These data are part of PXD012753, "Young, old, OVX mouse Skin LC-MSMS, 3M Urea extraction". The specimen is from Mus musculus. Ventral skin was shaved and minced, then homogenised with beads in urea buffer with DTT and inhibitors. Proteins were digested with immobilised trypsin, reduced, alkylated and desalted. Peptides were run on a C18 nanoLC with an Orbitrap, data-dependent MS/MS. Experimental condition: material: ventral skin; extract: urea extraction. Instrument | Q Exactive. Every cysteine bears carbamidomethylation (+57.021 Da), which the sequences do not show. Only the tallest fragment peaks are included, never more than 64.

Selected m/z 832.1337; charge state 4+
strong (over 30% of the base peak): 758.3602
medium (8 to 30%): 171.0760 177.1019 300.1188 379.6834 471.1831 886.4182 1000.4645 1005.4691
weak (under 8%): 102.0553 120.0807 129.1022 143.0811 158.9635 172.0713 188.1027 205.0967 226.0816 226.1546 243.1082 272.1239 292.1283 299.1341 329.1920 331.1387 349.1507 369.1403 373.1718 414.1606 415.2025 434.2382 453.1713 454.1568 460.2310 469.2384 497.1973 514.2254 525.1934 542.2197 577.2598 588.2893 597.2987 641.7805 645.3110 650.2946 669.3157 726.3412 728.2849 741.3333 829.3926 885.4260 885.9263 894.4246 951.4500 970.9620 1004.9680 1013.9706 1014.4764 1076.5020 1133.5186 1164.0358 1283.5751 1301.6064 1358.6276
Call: GFSGLDGAKGDAGPAGPKGEP(ox)GSP(ox)GENGAP(ox)GQMGPR [fair, 75%]; alternatively GFSGLDGAKGDAGPAGP(ox)KGEPGSP(ox)GENGAP(ox)GQMGPR [speculative, 10%]
Protein: Collagen alpha-1(I) chain (Col1a1, P11087)
Taxon: Mus musculus
Precursor neutral mass: 3324.506 Da
Peak identities for the leading candidate:
102.0553	immonium E
120.0807	immonium F
143.0811	int. P(ox)G-CO
171.0760	int. P(ox)G
172.0713	int. NG
177.1019	a2
205.0967	b2
226.1546	int. PK
243.1082	int. NGA
292.1283	b3
299.1341	int. P(ox)GQ
300.1188	int. GEP(ox)
329.1920	y3
331.1387	b4-H2O
349.1507	b4
373.1718	int. SGLD
379.6834	y7++
414.1606	int. P(ox)GEN
415.2025	y8++
460.2310	y4
471.1831	int. P(ox)GENG
542.2197	int. P(ox)GENGA
577.2598	b6
588.2893	y5
641.7805	y13-NH3++
645.3110	y6
650.2946	y13++
741.3333	y7-NH3
758.3602	y7
829.3926	y8
885.4260	b20++
885.9263	b20++ iso1
886.4182	y9
1000.4645	y10
1004.9680	b23-H2O++
1005.4691	b11
1013.9706	b23++
1014.4764	b23++ iso1
1076.5020	b12
1133.5186	b13
1301.6064	b15
1358.6276	b16